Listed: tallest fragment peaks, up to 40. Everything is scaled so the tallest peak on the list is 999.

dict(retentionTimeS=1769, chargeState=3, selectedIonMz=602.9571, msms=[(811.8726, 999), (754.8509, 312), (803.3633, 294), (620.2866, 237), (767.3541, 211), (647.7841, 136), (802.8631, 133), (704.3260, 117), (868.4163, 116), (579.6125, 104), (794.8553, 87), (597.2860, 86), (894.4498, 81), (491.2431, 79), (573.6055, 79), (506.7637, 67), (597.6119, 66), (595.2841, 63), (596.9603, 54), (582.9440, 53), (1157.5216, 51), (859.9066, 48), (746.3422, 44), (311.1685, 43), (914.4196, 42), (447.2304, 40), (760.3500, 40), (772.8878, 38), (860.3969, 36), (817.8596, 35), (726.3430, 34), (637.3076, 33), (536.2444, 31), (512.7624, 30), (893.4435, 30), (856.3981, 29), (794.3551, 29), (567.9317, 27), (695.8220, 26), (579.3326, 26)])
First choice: ALNTLHENFFEENTK
Chance of being right: 99%
Precursor mass error: -5.0 ppm
Matched intensity: 73%
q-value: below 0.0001
Measured neutral mass: 1805.849 Da
Order not shown by the fragments: H6-N8, E12-K15
Annotated peaks: 811.8726 (y13²⁺), 754.8509 (y12²⁺), 803.3633 (y13-NH3²⁺), 620.2866 (y5), 767.3541 (y6), 647.7841 (y10²⁺), 802.8631 (y13-H2O²⁺), 704.3260 (y11²⁺), 868.4163 (y14²⁺), 597.2860 (parent-NH3³⁺), 491.2431 (y4), 596.9603 (parent-H2O³⁺), 859.9066 (y14-NH3²⁺), 746.3422 (y12-NH3²⁺), 914.4196 (y7), 447.2304 (b8²⁺), 893.4435 (b8), 695.8220 (y11-NH3²⁺)

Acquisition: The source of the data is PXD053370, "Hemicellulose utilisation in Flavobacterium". The sample derives from Flavobacterium sp. F52. Cultures harvested at mid-late growth, lysed by boiling in LDS buffer, single SDS-PAGE gel band excised, reduced/alkylated, trypsin digested; nanoLC-ESI-MS/MS on Orbitrap Fusion, 60 min gradient, 25 cm column; MaxQuant LFQ. The sample: material: whole cells; medium: minimal A medium with glucose. The digesting enzyme was trypsin. Measured on Orbitrap Fusion.